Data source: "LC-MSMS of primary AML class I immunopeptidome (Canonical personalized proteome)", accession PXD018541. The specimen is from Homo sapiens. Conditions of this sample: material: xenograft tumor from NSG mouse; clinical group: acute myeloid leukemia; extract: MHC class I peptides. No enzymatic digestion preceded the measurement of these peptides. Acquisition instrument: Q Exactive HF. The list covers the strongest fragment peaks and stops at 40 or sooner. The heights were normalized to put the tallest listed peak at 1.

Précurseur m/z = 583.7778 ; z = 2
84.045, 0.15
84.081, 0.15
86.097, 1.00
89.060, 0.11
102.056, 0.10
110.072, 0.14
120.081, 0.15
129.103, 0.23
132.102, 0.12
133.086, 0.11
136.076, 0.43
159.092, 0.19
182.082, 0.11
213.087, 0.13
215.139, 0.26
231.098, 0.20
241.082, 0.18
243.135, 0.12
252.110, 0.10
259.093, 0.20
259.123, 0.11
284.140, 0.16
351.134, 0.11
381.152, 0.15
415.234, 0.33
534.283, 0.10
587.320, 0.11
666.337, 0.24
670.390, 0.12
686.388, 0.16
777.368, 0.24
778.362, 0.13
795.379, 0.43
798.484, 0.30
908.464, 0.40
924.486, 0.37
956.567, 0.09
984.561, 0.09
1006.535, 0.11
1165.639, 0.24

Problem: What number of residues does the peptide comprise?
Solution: 9 residues in total.

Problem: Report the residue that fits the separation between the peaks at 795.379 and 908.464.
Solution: Observed difference: 113.085. Matching residue: leucine or isoleucine (L/I). Residue mass: 113.084.

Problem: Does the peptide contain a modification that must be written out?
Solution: No, none.

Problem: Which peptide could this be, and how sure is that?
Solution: EEIENHPWL
Assignment confidence: high, 99%

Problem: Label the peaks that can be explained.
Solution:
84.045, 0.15 [imm. E-H2O]
84.081, 0.15 [?]
86.097, 1.00 [imm. L/I]
89.060, 0.11 [?]
102.056, 0.10 [a1]
110.072, 0.14 [imm. H]
120.081, 0.15 [?]
129.103, 0.23 [?]
132.102, 0.12 [y1]
133.086, 0.11 [?]
136.076, 0.43 [?]
159.092, 0.19 [imm. W]
182.082, 0.11 [?]
213.087, 0.13 [?]
215.139, 0.26 [internal-EI-CO]
231.098, 0.20 [a2]
241.082, 0.18 [b2-H2O]
243.135, 0.12 [internal-EI]
252.110, 0.10 [internal-NH]
259.093, 0.20 [b2]
259.123, 0.11 [?]
284.140, 0.16 [internal-PW]
351.134, 0.11 [?]
381.152, 0.15 [internal-ENH]
415.234, 0.33 [y3]
534.283, 0.10 [y4-H2O]
587.320, 0.11 [?]
666.337, 0.24 [y5]
670.390, 0.12 [?]
686.388, 0.16 [?]
777.368, 0.24 [y6-H2O]
778.362, 0.13 [?]
795.379, 0.43 [y6]
798.484, 0.30 [?]
908.464, 0.40 [y7]
924.486, 0.37 [?]
956.567, 0.09 [?]
984.561, 0.09 [?]
1006.535, 0.11 [?]
1165.639, 0.24 [?]